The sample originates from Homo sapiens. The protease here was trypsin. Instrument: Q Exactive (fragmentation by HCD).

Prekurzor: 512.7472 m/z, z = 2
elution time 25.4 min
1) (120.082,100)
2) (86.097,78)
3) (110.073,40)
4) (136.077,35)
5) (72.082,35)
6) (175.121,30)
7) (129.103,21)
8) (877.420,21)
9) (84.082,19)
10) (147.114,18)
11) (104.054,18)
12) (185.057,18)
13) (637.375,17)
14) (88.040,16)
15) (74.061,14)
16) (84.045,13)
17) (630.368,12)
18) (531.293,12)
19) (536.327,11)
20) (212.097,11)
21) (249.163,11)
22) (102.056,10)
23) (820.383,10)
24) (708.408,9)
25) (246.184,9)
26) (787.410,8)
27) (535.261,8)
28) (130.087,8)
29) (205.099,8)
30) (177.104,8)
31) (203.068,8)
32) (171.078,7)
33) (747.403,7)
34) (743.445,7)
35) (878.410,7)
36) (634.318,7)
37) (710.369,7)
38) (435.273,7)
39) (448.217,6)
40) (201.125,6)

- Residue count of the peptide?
  Length: 9 residues.

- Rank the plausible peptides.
  FGGEVSWDK, 99%

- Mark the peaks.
  72.082: imm(V); 84.045: imm(E-H2O); 84.082: imm(K-NH3); 88.040: imm(D); 102.056: imm(E); 120.082: imm(F); 129.103: y1-H2O; 130.087: y1-NH3; 147.114: y1; 177.104: a2; 205.099: b2; 448.217: y3; 535.261: y4; 634.318: y5; 820.383: y7; 877.420: y8

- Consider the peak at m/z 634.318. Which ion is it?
  That's y5 at m/z 634.318, in other words the last 5 residues (VSWDK), charge 1+.

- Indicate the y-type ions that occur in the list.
  y1, y3, y4, y5, y7 and y8.

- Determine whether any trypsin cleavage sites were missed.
  None.

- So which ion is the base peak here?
  That peak, m/z 120.082, is imm(F): the immonium ion of phenylalanine.